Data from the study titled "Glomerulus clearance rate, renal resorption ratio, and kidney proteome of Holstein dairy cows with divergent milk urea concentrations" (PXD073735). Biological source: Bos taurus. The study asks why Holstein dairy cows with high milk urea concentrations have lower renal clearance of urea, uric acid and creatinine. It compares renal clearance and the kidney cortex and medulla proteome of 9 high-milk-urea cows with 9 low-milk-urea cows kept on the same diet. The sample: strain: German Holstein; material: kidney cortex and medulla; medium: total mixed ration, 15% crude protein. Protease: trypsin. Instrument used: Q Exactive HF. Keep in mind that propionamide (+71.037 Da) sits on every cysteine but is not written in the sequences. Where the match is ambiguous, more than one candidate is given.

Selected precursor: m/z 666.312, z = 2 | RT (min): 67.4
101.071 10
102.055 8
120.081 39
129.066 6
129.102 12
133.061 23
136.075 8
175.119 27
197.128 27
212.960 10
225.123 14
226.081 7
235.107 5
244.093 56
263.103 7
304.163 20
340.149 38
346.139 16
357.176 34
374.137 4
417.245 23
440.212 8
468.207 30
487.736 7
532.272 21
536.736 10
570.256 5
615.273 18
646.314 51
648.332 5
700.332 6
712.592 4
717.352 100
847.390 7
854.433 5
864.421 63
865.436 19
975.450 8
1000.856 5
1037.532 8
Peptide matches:
1. (pyro)-QIDQFANDIER 0.99
Mods: cyclisation to pyroglutamate on the N-terminus
Theoretical neutral mass: 1330.6153 Da
Intensity explained: 80%
Bonds covered: 9 of 10
Protein: Dehydrogenase/reductase SDR family member 6 (BDH2, Q3T046)
Neutral mass: 1330.609 Da
Labelled peaks:
y1: 175.119
y2: 304.163
y3: 417.245
y4: 532.272
y5: 646.314
y6: 717.352
y7: 864.421
b2: 225.123
b3: 340.149
b4: 468.207
b5: 615.273
y6-NH3: 700.332
y7-NH3: 847.390
y8-NH3: 975.450
y8-H2O++: 487.736
a2: 197.128
a4: 440.212
int(DQ): 244.093
int(IDQ): 357.176
Imm-Q: 101.071
Imm-E: 102.055
Imm-F: 120.081